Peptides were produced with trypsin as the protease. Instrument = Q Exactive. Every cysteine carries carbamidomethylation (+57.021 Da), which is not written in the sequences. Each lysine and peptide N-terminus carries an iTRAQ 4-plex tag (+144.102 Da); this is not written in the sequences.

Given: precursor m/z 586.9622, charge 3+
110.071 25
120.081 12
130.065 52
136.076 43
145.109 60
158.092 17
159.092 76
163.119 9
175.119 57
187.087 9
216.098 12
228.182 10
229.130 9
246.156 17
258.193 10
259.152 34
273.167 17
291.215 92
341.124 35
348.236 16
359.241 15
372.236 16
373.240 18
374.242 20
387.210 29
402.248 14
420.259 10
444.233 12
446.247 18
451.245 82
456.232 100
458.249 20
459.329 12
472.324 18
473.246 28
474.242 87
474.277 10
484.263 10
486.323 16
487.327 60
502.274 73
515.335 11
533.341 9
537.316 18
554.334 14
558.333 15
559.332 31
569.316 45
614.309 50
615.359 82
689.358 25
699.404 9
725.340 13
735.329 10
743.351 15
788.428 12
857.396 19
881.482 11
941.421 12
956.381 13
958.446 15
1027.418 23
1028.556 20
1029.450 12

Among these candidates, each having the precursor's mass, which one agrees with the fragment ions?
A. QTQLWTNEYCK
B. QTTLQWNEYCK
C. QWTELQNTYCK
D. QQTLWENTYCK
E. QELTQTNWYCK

Choice A, QTQLWTNEYCK.

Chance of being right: 99%
Annotated peaks: {"291.215": "y1", "615.359": "b4", "451.245": "y2", "159.092": "imm W", "502.274": "b3", "145.109": "tag ion", "614.309": "y3", "136.076": "imm Y", "857.396": "y5", "273.167": "b1", "958.446": "y6", "743.351": "y4", "725.340": "y4-H2O", "941.421": "y6-NH3", "474.277": "a3", "484.263": "b3-H2O"}